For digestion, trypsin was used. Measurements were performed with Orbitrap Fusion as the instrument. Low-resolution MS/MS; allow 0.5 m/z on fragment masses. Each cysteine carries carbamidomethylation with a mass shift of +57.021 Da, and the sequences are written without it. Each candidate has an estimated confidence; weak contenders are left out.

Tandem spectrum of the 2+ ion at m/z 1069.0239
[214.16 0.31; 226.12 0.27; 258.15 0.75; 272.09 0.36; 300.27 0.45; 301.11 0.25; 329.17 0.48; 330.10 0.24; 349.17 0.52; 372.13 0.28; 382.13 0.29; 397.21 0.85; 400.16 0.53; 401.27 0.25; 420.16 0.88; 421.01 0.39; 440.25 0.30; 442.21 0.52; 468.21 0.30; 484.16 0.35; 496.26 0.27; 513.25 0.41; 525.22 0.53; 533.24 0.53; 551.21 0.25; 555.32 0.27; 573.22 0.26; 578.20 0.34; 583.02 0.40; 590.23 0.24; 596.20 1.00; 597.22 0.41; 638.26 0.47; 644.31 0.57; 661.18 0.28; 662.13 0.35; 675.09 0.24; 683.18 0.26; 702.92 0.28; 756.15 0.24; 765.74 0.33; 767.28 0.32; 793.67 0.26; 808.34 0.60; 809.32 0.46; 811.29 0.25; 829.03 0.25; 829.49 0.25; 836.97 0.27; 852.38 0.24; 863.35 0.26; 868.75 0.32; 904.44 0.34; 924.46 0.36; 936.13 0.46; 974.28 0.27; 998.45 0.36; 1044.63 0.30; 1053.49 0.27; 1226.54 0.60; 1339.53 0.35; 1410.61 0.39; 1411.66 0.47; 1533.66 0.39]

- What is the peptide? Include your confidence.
  * LGEAAATIANSSQDFQIASDK | 0.99

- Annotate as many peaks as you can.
    596.20 b7-H2O
  420.16 y4
  808.34 y7
  533.24 y5
  349.17 y3
  442.21 b5
  300.27 b3
  597.22 b7-H2O 13C
  513.25 b6
  1410.61 y13
  272.09 a3
  1339.53 y12
  661.18 y6 or y12-H2O++
  496.26 b6-NH3